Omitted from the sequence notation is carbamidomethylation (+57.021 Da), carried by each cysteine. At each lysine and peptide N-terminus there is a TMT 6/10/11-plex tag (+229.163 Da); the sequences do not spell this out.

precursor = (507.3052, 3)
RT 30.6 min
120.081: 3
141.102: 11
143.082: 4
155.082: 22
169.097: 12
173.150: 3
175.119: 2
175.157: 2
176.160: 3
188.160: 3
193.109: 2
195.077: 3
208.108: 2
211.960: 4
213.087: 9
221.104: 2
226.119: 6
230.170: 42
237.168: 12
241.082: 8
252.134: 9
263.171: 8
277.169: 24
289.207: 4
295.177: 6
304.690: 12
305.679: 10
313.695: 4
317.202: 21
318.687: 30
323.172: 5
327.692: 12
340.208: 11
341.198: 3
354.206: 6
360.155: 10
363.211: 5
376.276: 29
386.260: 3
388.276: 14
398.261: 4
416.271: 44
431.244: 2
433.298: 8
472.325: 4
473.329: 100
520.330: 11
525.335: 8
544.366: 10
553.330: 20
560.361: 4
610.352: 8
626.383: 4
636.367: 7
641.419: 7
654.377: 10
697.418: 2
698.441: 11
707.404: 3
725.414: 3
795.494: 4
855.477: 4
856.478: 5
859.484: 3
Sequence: SVHTAPGPAPK
Probability correct: 99%
Mods: only the fixed ones | Share of listed intensity explained: 76% | Taxon: Mus musculus | Stretches of unproven order: none
Peak labels: 376.276 y(1)+ +K, 473.329 y(2)+ +P, 237.168 y(2)++, 544.366 y(3)+ +A, 641.419 y(4)+ +P, 698.441 y(5)+ +G, 795.494 y(6)+ +P, 317.202 b(1)+ +S, 416.271 b(2)+ +V, 553.330 b(3)+ +H, 277.169 b(3)++, 654.377 b(4)+ +T, 327.692 b(4)++, 725.414 b(5)+ +A, 363.211 b(5)++, 398.261 b(2)-H2O+, 636.367 b(4)-H2O+, 318.687 b(4)-H2O++, 707.404 b(5)-H2O+, 354.206 b(5)-H2O++, 431.244 b(7)-H2O++, 289.207 a(1)+, 388.276 a(2)+, 525.335 a(3)+, 626.383 a(4)+, 697.418 a(5)+, 141.102 AP-CO internal, 155.082 PG internal, 169.097 AP internal, 226.119 APG internal, 252.134 PGP internal, 323.172 APGP internal, 230.170 intact tag

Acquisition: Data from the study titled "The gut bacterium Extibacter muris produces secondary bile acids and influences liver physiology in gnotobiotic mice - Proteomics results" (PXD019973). This one is from Mus musculus. The sample: material: liver. enzyme=trypsin. The measurements were made on Q Exactive HF.